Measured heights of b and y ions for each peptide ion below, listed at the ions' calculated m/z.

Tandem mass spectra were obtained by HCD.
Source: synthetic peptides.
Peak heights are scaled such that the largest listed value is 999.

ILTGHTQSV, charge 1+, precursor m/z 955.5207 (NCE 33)
227.1754 193 b2
522.3035 999 b5
571.2834 471 y5
623.3511 868 b6
628.3049 319 y6
729.3526 316 y7
751.4097 391 b7
838.4418 319 b8
842.4366 150 y8

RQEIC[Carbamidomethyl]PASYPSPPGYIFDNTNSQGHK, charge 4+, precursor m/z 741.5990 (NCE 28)
147.1128 50 y1
344.1658 112 b5^2+
392.6922 67 b6^2+
414.2096 56 b3
428.2107 50 b7^2+
471.7267 83 b8^2+
527.2936 119 b4
553.2584 42 b9^2+
558.9339 234 y15^3+
620.2955 127 y17^3+
670.3267 39 y6
674.6499 37 y18^3+
687.3243 401 b5
727.3396 101 y20^3+
789.3708 92 y14^2+
837.8972 999 y15^2+
855.4141 91 b7
881.4132 112 y16^2+
885.4173 66 y8
929.9396 556 y17^2+
942.4462 181 b8
1011.4713 77 y18^2+
1054.9872 69 y19^2+
1105.5095 188 b9
1147.5127 66 y10
1147.5310 66 b20^2+

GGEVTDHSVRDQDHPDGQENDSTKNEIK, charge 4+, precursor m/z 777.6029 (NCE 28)
115.0502 172 b2
147.1128 460 y1
244.0928 629 b3
260.1969 977 y2
343.1612 187 b4
410.2322 197 y7^2+
444.2089 100 b5
467.7456 74 y8^2+
503.2824 106 y4
524.7671 213 y9^2+
525.5813 101 y14^3+
559.2358 99 b6
571.2676 85 y15^3+
577.2653 67 b11^2+
582.5873 138 b16^3+
589.2884 117 y10^2+
601.5945 97 b17^3+
644.2806 115 b18^3+
681.8284 320 y12^2+
687.2949 271 b19^3+
696.2947 101 b7
698.8080 613 b13^2+
725.3091 115 b20^3+
732.4250 93 y6
742.6721 113 y19^3+
767.3375 904 b14^2+
787.8683 707 y14^2+
792.6622 124 b22^3+
819.4570 261 y7
850.3919 442 y22^3+
856.3977 256 y15^2+
869.0430 195 b24^3+
873.3773 338 b16^2+
888.7342 316 y23^3+
901.8881 104 b17^2+
907.0574 117 b25^3+
922.4167 901 y24^3+
950.0715 999 b26^3+
955.4396 415 y25^3+
965.9174 127 b18^2+
987.7662 261 b27^3+
1048.5270 180 y9
1087.4601 102 b20^2+
1144.9736 178 b21^2+

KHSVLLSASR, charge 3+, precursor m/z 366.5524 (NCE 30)
175.1190 422 y1
210.6137 18 y4^2+
262.1510 130 y2
266.1612 72 b2
267.1557 22 y5^2+
283.1765 43 b5^2+
333.1881 186 y3
353.1932 40 b3
383.2345 71 b7^2+
418.7531 84 b8^2+
420.2201 999 y4
452.2616 100 b4
485.2774 30 y9^2+
533.3042 365 y5
565.3456 213 b5
646.3882 32 y6
678.4297 25 b6

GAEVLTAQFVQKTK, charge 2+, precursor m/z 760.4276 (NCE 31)
129.0659 306 b2
147.1128 78 y1
248.1605 120 y2
258.1085 707 b3
357.1768 459 b4
376.2554 133 y3
470.2609 123 b5
504.3140 209 y4
525.8007 101 y9^2+
571.3086 78 b6
582.3428 200 y10^2+
603.3824 142 y5
631.8770 155 y11^2+
642.3457 55 b7
696.3983 58 y12^2+
750.4509 197 y6
770.4043 25 b8
878.5094 203 y7
917.4727 24 b9
949.5466 512 y8
1050.5942 999 y9
1163.6783 592 y10
1262.7467 72 y11

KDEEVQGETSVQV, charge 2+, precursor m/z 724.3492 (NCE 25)
118.0863 31 y1
244.1292 24 b2
246.1448 999 y2
345.2133 109 y3
373.1718 28 b3
432.2453 57 y4
458.2064 71 b8^2+
502.2144 111 b4
508.7302 67 b9^2+
533.2930 141 y5
552.2462 111 b10^2+
601.2828 468 b5
601.7804 154 b11^2+
665.8097 421 b12^2+
719.3570 115 y7
729.3414 432 b6
786.3629 83 b7
847.4156 173 y8
915.4054 325 b8
946.4840 43 y9
1016.4531 255 b9
1103.4851 372 b10
1202.5536 977 b11
1330.6121 39 b12

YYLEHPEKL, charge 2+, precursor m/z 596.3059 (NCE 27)
132.1019 39 y1
260.1969 133 y2
312.1792 9 y5^2+
327.1339 572 b2
376.7005 11 y6^2+
389.2395 30 y3
433.2425 174 y7^2+
440.2180 96 b3
466.7111 8 b7^2+
486.2922 443 y4
514.7742 234 y8^2+
530.7585 166 b8^2+
569.2606 50 b4
623.3511 236 y5
706.3195 222 b5
752.3937 295 y6
803.3723 13 b6
865.4778 999 y7
932.4149 118 b7
1028.5411 236 y8
1060.5098 56 b8

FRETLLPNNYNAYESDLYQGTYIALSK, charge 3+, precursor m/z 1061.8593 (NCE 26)
147.1128 37 y1
234.1448 215 y2
304.1768 17 b2
347.2289 131 y3
418.2660 272 y4
433.2194 12 b3
490.7742 12 y9^2+
531.3501 94 y5
534.2671 23 b4
543.2905 39 b9^2+
572.3058 22 y10^2+
624.8222 56 b10^2+
647.3511 142 b5
681.8437 58 b11^2+
694.4134 78 y6
717.3622 239 b12^2+
760.4352 999 b6
795.4611 62 y7
798.8939 49 b13^2+
852.4825 412 y8
863.4152 82 b14^2+
875.9304 22 y15^2+
906.9312 19 b15^2+
911.4489 12 y16^2+
964.4447 133 b16^2+
971.5309 46 b8
980.5411 289 y9
1020.9867 83 b17^2+
1085.5739 72 b9
1102.5184 33 b18^2+
1143.6045 380 y10
1166.5476 28 b19^2+
1195.0583 13 b20^2+
1212.5713 120 y21^2+
1245.5823 9 b21^2+
1248.6372 62 b10
1256.6885 79 y11
1269.1134 26 y22^2+
1362.6801 52 b11
1371.7155 89 y12
1433.7172 86 b12
1458.7474 171 y13
1587.7900 98 y14
1596.7805 34 b13
1725.8231 23 b14
1750.8534 50 y15
1821.8905 19 y16
1927.8821 15 b16
1935.9335 14 y17

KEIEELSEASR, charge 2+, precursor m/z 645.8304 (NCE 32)
175.1190 137 y1
258.1448 254 b2
262.1510 63 y2
331.6770 4 y6^2+
333.1881 238 y3
371.2289 284 b3
462.2307 113 y4
500.2715 90 b4
517.2617 7 y9^2+
549.2627 517 y5
581.7830 4 y10^2+
629.3141 87 b5
662.3468 492 y6
742.3981 59 b6
791.3893 541 y7
829.4302 18 b7
920.4319 775 y8
958.4728 22 b8
1029.5099 14 b9
1033.5160 999 y9
1116.5419 7 b10
1162.5586 632 y10

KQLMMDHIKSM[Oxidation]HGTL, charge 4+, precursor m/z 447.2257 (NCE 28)
132.1019 560 y1
233.1496 86 y2
251.1463 23 b4^2+
257.1608 27 b2
347.1833 30 y9^3+
370.2449 118 b3
451.7419 31 y8^2+
472.8859 20 y12^3+
501.2854 94 b4
510.5806 61 y13^3+
518.5844 300 b13^3+
520.2713 625 y9^2+
552.2669 999 b14^3+
577.7848 65 y10^2+
606.8150 26 b10^2+
643.3050 138 y11^2+
708.8253 66 y12^2+
747.3528 59 b6

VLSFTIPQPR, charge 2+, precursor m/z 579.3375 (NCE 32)
175.1190 12 y1
213.1598 361 b2
272.1717 73 y2
300.1918 105 b3
305.6872 6 y5^2+
400.2303 16 y3
429.7452 4 y7^2+
447.2602 5 b4
473.2613 2 y8^2+
497.2831 999 y4
548.3079 19 b5
610.3671 211 y5
661.3920 4 b6
711.4148 498 y6
858.4832 226 y7
945.5153 954 y8
1058.5994 45 y9

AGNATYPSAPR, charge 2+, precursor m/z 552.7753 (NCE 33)
129.0659 40 b2
175.1190 16 y1
243.1088 241 b3
264.1505 34 y5^2+
272.1717 71 y2
314.1459 89 b4
343.2088 18 y3
345.6821 7 y6^2+
415.1936 28 b5
430.2408 40 y4
527.2936 999 y5
578.2569 13 b6
690.3569 427 y6
791.4046 512 y7
862.4418 167 y8
976.4847 18 y9
1033.5061 7 y10